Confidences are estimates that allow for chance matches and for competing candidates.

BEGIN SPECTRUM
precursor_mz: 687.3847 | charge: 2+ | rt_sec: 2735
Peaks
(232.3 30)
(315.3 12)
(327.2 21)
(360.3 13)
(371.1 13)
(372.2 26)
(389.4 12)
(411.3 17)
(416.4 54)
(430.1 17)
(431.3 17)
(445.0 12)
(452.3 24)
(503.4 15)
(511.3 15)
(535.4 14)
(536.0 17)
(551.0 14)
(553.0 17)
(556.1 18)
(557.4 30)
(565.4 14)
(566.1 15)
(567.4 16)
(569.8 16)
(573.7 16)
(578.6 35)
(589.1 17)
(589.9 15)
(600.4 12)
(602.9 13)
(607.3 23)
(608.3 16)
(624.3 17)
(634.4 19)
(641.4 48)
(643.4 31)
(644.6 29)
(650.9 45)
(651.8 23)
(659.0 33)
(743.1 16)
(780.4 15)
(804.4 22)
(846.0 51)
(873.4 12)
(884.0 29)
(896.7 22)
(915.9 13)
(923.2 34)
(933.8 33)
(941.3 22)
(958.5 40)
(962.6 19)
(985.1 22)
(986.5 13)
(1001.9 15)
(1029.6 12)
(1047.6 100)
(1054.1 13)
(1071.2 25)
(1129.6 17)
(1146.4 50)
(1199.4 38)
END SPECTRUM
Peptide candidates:
1. [Carbamidomethyl]-GIVNEQFLLQR - favoured, 65%
Precursor neutral mass: 1372.755 Da
Interpreted peaks: y8 1047.6, y3 416.4, y9 1146.4, b8 958.5, b10 1199.4, y7 933.8, y6 804.4, b3 327.2, y9-NH3 1129.6, y4-H2O 511.3

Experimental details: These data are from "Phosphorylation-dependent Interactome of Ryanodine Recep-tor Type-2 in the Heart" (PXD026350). Species sampled: Mus musculus. Recorded for this sample: material: heart ventricle lysate. The digest was prepared with trypsin. MS/MS on LTQ Orbitrap Discovery, fragmentation by CID. Low-resolution MS/MS; allow 0.5 m/z on fragment masses.